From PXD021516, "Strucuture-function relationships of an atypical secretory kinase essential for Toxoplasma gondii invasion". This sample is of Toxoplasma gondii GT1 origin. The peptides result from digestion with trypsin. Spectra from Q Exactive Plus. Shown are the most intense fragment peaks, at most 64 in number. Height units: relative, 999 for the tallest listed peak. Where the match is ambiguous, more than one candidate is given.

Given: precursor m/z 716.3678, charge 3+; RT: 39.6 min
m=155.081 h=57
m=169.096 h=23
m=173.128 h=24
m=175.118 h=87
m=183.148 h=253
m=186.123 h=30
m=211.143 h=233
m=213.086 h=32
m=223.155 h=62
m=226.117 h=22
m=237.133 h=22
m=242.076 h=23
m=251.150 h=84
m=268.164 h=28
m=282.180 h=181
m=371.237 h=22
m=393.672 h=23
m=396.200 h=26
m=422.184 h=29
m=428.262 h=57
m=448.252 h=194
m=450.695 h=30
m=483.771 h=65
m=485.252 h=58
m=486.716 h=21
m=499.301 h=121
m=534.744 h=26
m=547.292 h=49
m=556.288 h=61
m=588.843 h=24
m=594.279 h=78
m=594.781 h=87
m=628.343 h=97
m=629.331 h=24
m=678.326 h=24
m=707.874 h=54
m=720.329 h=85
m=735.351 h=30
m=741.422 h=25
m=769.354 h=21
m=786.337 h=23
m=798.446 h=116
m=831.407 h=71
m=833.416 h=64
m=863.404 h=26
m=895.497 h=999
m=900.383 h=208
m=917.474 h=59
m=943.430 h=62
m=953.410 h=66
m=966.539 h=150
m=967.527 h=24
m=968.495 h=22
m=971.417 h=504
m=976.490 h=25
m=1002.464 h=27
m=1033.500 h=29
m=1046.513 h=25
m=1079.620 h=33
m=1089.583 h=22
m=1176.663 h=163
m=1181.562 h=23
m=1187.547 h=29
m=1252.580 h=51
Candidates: {"HIYAADDGGAPLAPGLEAGPVR": "very strong"}
PTMs: none; Chemical formula: C95H147N27O30; Precursor mass error: +0.4 ppm; Explained intensity: 81%; Bonds covered: 17 of 21; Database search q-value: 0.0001; Protein: RNA recognition motif-containing protein (TGGT1_304760, S7W2V6); Stretches of unproven order: H1-I2, Y3-A4, P20-V21
Fragment ions: y1 (175.12), y3 (371.24), y3++ (186.12), y4 (428.26), y5 (499.30), y6 (628.34), y7 (741.42), y8 (798.45), y9 (895.50), y9++ (448.25), y10 (966.54), y10++ (483.77), y11 (1079.62), y12 (1176.66), y12++ (588.84), b2 (251.15), b4 (485.25), b5 (556.29), b7 (786.34), b7++ (393.67), b8++ (422.18), b9 (900.38), b9++ (450.70), b10 (971.42), b11++ (534.74), b12 (1181.56), b13 (1252.58), b3-H2O (396.20), b10-H2O (953.41), a2 (223.16), a10 (943.43), internal PG (155.08), internal AP (169.10), internal PL-CO (183.15), internal PL (211.14), internal GAP (226.12), internal PGL (268.16), internal APL (282.18)